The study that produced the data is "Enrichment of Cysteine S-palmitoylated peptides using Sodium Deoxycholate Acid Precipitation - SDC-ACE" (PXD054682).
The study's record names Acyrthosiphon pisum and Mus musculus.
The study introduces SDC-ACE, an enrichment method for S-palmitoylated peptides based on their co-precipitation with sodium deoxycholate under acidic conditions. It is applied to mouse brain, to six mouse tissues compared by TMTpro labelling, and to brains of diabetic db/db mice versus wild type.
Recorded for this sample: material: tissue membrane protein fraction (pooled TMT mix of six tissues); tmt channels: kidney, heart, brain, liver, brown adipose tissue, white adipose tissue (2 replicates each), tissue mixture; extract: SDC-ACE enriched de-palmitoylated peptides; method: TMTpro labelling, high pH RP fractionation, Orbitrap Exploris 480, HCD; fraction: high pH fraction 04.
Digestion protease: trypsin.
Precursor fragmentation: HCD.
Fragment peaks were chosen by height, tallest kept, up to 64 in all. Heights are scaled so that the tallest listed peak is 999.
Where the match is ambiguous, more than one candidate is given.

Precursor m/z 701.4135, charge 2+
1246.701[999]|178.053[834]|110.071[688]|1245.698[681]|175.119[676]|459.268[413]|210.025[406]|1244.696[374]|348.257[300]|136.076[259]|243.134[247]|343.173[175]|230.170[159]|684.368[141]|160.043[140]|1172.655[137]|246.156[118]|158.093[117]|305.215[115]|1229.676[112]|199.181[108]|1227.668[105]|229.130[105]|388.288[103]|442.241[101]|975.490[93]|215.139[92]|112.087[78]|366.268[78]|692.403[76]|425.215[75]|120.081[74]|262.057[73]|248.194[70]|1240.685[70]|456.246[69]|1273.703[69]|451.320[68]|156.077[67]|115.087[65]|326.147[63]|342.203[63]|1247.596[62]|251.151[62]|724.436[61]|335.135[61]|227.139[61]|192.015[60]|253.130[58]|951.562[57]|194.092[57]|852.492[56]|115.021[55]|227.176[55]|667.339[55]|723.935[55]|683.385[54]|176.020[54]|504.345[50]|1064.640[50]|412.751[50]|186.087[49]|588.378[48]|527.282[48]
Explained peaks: 175.119 is y_1 | 504.345 is b_2 | 852.492 is b_5 | 951.562 is b_6 | 1064.640 is b_7 | 158.093 is y_1-NH3 | 692.403 is p-H2O++ | 112.087 is immonium R-NH3 | 136.076 is immonium Y | 305.215 is intact tag
Putative peptide: AK(tmtpro)QGYVIYR, probability 0.75 or something unlisted, probability 0.25